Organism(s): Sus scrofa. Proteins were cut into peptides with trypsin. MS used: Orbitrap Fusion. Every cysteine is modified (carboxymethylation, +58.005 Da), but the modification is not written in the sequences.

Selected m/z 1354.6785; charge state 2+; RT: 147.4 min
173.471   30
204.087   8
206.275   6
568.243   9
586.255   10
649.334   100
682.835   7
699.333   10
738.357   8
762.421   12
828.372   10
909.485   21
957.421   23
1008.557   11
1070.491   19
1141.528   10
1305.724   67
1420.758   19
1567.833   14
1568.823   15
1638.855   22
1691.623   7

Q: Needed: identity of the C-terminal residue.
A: Arginine (R)

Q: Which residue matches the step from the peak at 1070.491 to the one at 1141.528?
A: They sit 71.037 apart, and that matches alanine (A) (residue mass 71.037).

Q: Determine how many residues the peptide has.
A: 24 residues long.

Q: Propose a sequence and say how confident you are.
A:
1. AADQAELEEIAFDPSLVFIPTEFR (near certain)

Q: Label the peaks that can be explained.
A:
649.334,y5
762.421,y6
909.485,y7
1008.557,y8
1305.724,y11
1420.758,y12
1567.833,y13
1638.855,y14
586.255,b6
699.333,b7
828.372,b8
957.421,b9
1070.491,b10
1141.528,b11
568.243,b6-H2O
1568.823,y13 M+1

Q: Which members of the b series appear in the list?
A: b6, b7, b8, b9, b10 and b11.

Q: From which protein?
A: Collagen alpha-3(VI) chain (COL6A3, A0A8D0XST9), residues 585 to 608; number of other genes with the same peptide: 82.

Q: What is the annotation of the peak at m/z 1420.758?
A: The annotation at m/z 1420.758 is y12, which stands for the last 12 residues (DPSLVFIPTEFR), charge 1+.